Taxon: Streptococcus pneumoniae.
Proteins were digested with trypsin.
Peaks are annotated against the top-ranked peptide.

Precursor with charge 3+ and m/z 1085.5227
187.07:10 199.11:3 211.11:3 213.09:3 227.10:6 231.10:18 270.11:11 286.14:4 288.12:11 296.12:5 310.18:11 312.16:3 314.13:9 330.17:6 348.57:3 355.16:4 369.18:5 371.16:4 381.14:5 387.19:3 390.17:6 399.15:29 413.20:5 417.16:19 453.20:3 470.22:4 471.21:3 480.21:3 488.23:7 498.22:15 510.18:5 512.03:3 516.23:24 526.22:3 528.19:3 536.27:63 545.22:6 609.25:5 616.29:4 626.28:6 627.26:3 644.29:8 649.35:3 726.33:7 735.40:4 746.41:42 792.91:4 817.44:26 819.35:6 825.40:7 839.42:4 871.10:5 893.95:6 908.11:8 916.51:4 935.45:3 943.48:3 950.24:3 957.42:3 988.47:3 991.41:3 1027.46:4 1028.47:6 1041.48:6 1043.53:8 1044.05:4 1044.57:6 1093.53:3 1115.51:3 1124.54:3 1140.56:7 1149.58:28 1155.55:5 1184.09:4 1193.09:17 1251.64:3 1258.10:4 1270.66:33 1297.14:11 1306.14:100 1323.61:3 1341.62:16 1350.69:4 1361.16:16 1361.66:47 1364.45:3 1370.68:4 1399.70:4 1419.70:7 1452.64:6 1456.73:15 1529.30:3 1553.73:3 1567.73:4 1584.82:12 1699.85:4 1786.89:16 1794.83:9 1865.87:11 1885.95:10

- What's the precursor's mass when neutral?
  3253.546 Da = 3 × (m/z − 1.00728).

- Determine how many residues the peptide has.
  It contains 30 residues.

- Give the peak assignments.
  y2 (310.18), y4 (536.27), y5 (649.35), y6 (746.41), y7 (817.44), y8 (916.51), y9 (1044.57), y11 (1270.66), y12 (1399.70), y13 (1456.73), y14 (1584.82), y14²⁺ (792.91), y15 (1699.85), y16 (1786.89), y16²⁺ (893.95), y17 (1885.95), y17²⁺ (943.48), y19²⁺ (1043.53), y21²⁺ (1149.58), y22²⁺ (1193.09), y24²⁺ (1306.14), y26²⁺ (1419.70), b2 (187.07), b3 (288.12), b4 (417.16), b5 (516.23), b6 (644.29), b9 (957.42), b20²⁺ (1041.48), y3-H2O²⁺ (211.11), y22-H2O²⁺ (1184.09), y24-H2O²⁺ (1297.14), y25-H2O²⁺ (1361.16), y25-NH3²⁺ (1361.66), b3-H2O (270.11), b4-H2O (399.15), b5-H2O (498.22), b6-H2O (626.28), b6-NH3 (627.26), a5 (488.23), a6 (616.29), PE-CO internal (199.11), PD internal (213.09), PE internal (227.10), ET internal (231.10), PES-H2O internal (296.12), TEV-H2O internal (312.16), PES internal (314.13), TEV internal (330.17), QPE internal (355.16), PEY internal (390.17), PDTV internal (413.20), PESPD internal (526.22)

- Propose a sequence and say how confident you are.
  GETEVQPESPDTVVSDKGEPEQVAPLPEYK (0.99)